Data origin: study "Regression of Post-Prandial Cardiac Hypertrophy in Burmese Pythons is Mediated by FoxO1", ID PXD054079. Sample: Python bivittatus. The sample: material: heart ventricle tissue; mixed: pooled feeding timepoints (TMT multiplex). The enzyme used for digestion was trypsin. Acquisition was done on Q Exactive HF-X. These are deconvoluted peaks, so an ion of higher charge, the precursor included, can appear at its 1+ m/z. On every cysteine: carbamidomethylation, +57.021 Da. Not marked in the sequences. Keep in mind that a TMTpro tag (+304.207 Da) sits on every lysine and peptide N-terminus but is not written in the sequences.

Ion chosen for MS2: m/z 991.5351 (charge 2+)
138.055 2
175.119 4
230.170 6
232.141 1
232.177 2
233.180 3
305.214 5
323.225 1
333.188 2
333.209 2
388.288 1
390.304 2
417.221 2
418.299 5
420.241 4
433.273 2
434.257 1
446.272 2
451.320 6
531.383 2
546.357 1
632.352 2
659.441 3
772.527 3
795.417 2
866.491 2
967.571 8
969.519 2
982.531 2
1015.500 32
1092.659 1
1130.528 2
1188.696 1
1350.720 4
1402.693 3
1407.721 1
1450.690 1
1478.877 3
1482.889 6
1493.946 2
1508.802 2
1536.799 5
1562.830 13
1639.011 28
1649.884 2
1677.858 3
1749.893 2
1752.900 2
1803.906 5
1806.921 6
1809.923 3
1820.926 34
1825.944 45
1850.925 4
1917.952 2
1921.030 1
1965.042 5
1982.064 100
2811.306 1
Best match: DKDGYYWITGR
Chance of being right: 0.99
Runners-up: none close
Modifications: only the fixed ones
Chemical formula: C79[13C]14H138N18[15N]4O25
Theoretical neutral mass: 1981.0555 Da
Precursor error: +0.1 ppm
Share of listed intensity explained: 48%
Bond coverage: 9 of 10
Source protein: Propionate--CoA ligase (ACSS2, A0A9F3W016)
Location: 554-564
Organism: Python bivittatus
Neutral mass: 1981.056 Da
Order taken from the database: G4-Y5
Assigned peaks: 175.119 (y1 +R); 232.141 (y2 +G); 333.188 (y3 +T); 446.272 (y4 +I); 632.352 (y5 +W); 795.417 (y6 +Y); 1015.500 (y8 +GY); 1130.528 (y9 +D); 1562.830 (y10 +K); 420.241 (b1 +D); 967.571 (b3 +KD); 1350.720 (b6 +GYY); 1536.799 (b7 +W); 1649.884 (b8 +I); 1508.802 (a7); 982.531 (parent-H2O^2+); 1982.064 (parent); 305.214 (cleaved tag)